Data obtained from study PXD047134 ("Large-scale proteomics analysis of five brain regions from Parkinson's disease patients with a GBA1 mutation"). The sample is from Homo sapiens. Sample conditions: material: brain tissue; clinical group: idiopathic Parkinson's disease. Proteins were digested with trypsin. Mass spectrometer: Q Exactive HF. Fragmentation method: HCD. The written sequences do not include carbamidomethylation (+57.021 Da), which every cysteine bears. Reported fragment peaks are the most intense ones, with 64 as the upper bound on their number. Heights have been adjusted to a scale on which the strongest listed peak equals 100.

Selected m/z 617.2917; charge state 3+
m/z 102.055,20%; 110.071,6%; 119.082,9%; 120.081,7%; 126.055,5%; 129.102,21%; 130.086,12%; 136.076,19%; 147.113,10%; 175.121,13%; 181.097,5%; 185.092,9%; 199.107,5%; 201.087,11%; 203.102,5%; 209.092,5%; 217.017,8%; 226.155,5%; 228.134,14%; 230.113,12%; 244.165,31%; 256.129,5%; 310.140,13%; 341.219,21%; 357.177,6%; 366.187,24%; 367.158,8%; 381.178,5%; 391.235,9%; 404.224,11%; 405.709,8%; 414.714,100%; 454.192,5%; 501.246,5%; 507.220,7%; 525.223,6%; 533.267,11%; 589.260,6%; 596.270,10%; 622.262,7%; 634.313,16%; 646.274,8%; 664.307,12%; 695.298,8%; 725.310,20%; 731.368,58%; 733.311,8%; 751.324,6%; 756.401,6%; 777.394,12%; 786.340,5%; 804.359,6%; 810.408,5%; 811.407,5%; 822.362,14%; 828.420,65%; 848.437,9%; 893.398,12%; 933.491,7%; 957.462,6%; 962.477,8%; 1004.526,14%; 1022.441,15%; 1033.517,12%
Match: EPAPPN(+0.98)GSAAEPPTEAASR (good)
Modifications: deamidation on N6 | Elemental formula: C77H120N22O31 | Monoisotopic mass: 1848.8490 Da | Intensity explained: 56% | Cleavages seen: 9 of 18 | Protein match: Paralemmin-1 (PALM, O75781) | Protein's organism: Homo sapiens
Peaks accounted for:
y1 +R: 175.12
y4 +AAS: 404.22
y5 +E: 533.27
y6 +T: 634.31
y7 +P: 731.37
y7²⁺: 366.19
y8 +P: 828.42
y8²⁺: 414.71
y9 +E: 957.46
b8: 751.32
b9 +A: 822.36
b10 +A: 893.40
b11 +E: 1022.44
y8-H2O: 810.41
y8-H2O²⁺: 405.71
b2-H2O: 209.09
b6-H2O: 589.26
b8-H2O: 733.31
b9-H2O: 804.36
a1: 102.06
a2: 199.11
AE internal: 201.09
SAA internal: 230.11
PPN(+0.98) internal: 310.14
PPN(+0.98)G internal: 367.16
APPN(+0.98) internal: 381.18
PPN(+0.98)GS internal: 454.19
y8-H2O iso1: 811.41